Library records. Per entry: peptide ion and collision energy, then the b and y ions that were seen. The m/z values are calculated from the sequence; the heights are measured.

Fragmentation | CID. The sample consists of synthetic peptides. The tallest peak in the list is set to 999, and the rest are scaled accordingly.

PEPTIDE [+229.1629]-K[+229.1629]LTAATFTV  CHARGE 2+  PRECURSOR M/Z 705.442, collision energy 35
219.134	10	y2
436.802	80	b4++
472.321	200	b5++
522.845	549	b6++
587.428	340	b1
596.379	659	b7++
646.903	999	b8++
801.560	30	b3
872.597	50	b4
943.634	90	b5
1044.682	80	b6
1191.750	40	b7

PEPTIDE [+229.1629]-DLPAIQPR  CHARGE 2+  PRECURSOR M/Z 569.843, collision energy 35
175.119	40	y1
272.172	130	y2
345.197	869	b1
400.230	40	y3
458.281	509	b2
513.314	30	y4
555.334	20	b3
584.352	50	y5
626.371	370	b4
681.404	999	y6
739.455	380	b5
794.488	929	y7
867.514	679	b6
964.567	30	b7

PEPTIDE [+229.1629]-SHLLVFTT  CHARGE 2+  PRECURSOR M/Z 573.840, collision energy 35
221.113	95	y2
340.718	324	b4++
368.182	108	y3
390.252	999	b5++
454.261	95	b2
463.787	688	b6++
467.250	27	y4
514.311	580	b7++
680.429	338	b4
779.498	742	b5
926.566	203	b6

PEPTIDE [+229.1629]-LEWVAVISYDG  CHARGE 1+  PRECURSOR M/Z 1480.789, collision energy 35
472.297	110	b2
658.376	210	b3
757.445	400	b4
828.482	649	b5
927.550	999	b6
1040.634	959	b7
1127.666	270	b8
1290.729	20	b9
1405.756	619	b10

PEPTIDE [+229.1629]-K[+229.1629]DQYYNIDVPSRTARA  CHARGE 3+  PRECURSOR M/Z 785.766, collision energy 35
351.731	130	b2++
379.717	50	y7++
415.760	30	b3++
418.241	30	y4
429.251	999	y8++
486.765	10	y9++
497.292	50	b4++
543.307	10	y10++
578.824	50	b5++
587.428	50	b1
600.328	20	y11++
635.845	240	b6++
681.860	10	y12++
692.387	80	b7++
702.455	260	b2
749.901	350	b8++
758.427	50	y7
763.392	120	y13++
799.435	80	b9++
827.421	320	y14++
830.514	20	b3
857.495	110	y8
884.934	50	y15++
969.528	20	b12++
972.522	20	y9
993.577	20	b4
1055.570	70	b14++
1085.606	10	y10
1156.640	20	b5
1270.683	20	b6
1383.767	10	b7
1498.794	360	b8
1597.863	20	b9

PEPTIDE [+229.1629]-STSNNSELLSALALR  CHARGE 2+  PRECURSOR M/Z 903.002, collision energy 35
288.203	70	y2
317.202	190	b1
359.240	100	y3
418.250	180	b2
472.324	120	y4
505.282	170	b3
543.361	180	y5
619.325	260	b4
630.393	480	y6
733.368	350	b5
743.477	320	y7
744.904	80	y14++
820.400	220	b6
856.561	779	y8
949.442	999	b7
985.604	250	y9
1062.526	579	b8
1072.636	420	y10
1175.611	539	b9
1186.679	290	y11
1262.643	180	b10
1300.722	290	y12
1333.680	170	b11
1387.754	430	y13
1446.764	280	b12
1488.802	450	y14
1517.801	260	b13
1630.885	380	b14

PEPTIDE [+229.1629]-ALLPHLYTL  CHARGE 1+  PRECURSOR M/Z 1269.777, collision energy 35
396.213	20	y3
414.291	260	b2
527.375	879	b3
624.428	60	b4
646.356	50	y5
743.409	649	y6
761.487	549	b5
856.493	120	y7
874.571	859	b6
969.577	100	y8
1037.635	999	b7
1138.682	370	b8

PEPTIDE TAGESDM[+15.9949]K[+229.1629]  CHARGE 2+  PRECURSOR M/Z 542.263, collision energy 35
173.092	50	b2
230.114	90	b3
359.156	210	b4
363.189	240	y4++
376.276	260	y1
427.710	90	y5++
446.188	60	b5
456.221	999	y6++
491.739	90	y7++
523.311	320	y2
561.215	120	b6
638.338	300	y3
708.250	50	b7
725.370	689	y4
854.413	30	y5
911.434	160	y6

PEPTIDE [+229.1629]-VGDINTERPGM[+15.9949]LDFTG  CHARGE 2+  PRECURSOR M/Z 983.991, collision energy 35
329.239	55	b1
386.260	37	b2
501.287	999	b3
557.806	37	b8++
614.371	92	b4
677.309	19	y12++
708.361	37	b11++
728.414	92	b5
733.851	37	y13++
764.903	74	b12++
791.364	130	y14++
822.417	999	b13++
829.462	55	b6
853.376	111	y8
895.951	185	b14++
946.475	204	b15++
958.504	296	b7
1009.477	130	y9
1114.605	240	b8
1138.520	37	y10
1239.567	37	y11
1353.610	55	y12
1466.694	462	y13
1638.743	74	y15